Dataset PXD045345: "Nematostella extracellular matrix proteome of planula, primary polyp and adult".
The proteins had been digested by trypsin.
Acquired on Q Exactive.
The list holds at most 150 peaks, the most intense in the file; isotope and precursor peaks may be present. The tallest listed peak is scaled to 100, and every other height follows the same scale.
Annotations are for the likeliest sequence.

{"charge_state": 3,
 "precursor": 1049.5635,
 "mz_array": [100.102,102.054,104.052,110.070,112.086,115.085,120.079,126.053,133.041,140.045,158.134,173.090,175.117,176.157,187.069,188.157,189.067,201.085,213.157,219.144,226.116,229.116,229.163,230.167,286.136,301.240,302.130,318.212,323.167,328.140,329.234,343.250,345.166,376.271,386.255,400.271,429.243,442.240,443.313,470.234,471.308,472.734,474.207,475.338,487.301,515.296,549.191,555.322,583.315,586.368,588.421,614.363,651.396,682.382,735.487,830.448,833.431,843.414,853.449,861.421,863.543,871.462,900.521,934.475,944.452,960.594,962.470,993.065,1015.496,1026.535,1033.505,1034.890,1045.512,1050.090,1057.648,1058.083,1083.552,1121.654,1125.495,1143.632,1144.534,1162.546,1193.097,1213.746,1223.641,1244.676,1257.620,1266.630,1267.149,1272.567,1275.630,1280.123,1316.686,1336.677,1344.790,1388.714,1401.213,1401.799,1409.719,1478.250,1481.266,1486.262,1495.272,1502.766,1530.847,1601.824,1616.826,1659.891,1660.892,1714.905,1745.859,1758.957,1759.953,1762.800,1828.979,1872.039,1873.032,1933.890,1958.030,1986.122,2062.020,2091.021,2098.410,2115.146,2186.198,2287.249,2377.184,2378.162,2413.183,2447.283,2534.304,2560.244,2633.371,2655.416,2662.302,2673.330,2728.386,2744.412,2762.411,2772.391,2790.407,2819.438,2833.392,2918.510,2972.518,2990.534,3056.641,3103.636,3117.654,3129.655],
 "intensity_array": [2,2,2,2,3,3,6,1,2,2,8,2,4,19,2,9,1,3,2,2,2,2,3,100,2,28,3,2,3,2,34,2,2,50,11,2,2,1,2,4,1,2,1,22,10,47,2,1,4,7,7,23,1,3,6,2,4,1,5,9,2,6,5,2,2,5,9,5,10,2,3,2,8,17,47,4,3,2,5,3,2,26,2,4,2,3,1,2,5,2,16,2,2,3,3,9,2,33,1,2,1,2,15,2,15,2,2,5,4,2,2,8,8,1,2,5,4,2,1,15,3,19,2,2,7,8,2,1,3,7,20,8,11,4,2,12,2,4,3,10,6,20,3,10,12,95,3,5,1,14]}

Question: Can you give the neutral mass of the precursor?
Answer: 3145.669 Da, obtained as 3 × (m/z − 1.00728).

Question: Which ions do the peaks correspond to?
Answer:
376.271	y1+
475.338	y2+
588.421	y3+
735.487	y4+
863.543	y5+
960.594	y6+
1057.648	y7+
1213.746	y8+
1344.790	y9+
1401.799	y10+
1530.847	y11+
1659.891	y12+
830.448	y12++
1758.957	y13+
1872.039	y14+
993.065	y15++
1143.632	y18++
1223.641	y19++
1267.149	y20++
1316.686	y21++
1409.719	y23++
329.234	b1+
386.255	b2+
515.296	b3+
614.363	b4+
861.421	b6+
962.470	b7+
1033.505	b8+
1162.546	b9+
1275.630	b10+
1388.714	b11+
1616.826	b13+
1745.859	b14+
1045.512	b17++
1280.123	b21++
1336.677	b22++
871.462	y13-NH3++
1401.213	y23-NH3++
843.414	b6-H2O+
944.452	b7-H2O+
1015.496	b8-H2O+
1144.534	b9-H2O+
1257.620	b10-H2O+
301.240	a1+
487.301	a3+
586.368	a4+
833.431	a6+
934.475	a7+
173.090	int(TA)
187.069	int(GE)
189.067	int(GM)
201.085	int(AE)
213.157	int(LV)
226.116	int(PQ)
229.116	int(EV)
286.136	int(GEV)
302.130	int(TAE)
323.167	int(PPQ)
345.166	int(GMR)
470.234	int(PPQF)
474.207	int(EGMR)
583.315	int(PPQFI)
682.382	int(PPQFIV)
102.054	imm(E)
104.052	imm(M)
112.086	imm(R-NH3)
120.079	imm(F)
133.041	imm(C(cam))
230.167	cleaved tag
1660.892	y12+ isotope
1759.953	y13+ isotope
1873.032	y14+ isotope

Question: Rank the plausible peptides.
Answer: (+229.16)-VGEVSC(+57.02)TAELLVEEGMRPPQFIVK(+229.16)
Conf.: very high

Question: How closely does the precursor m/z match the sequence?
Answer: We calculate m/z 1049.5713, so the error is -7.4 ppm.

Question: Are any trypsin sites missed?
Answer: None were missed.

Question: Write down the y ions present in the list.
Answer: y1, y2, y3, y4, y5, y6, y7, y8, y9, y10, y11, y12, y13, y14, y15, y18, y19, y20, y21 and y23.

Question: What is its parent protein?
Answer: Ig-like domain-containing protein (NEMVEDRAFT_v1g81070, A7RGM2), residues 342 to 365.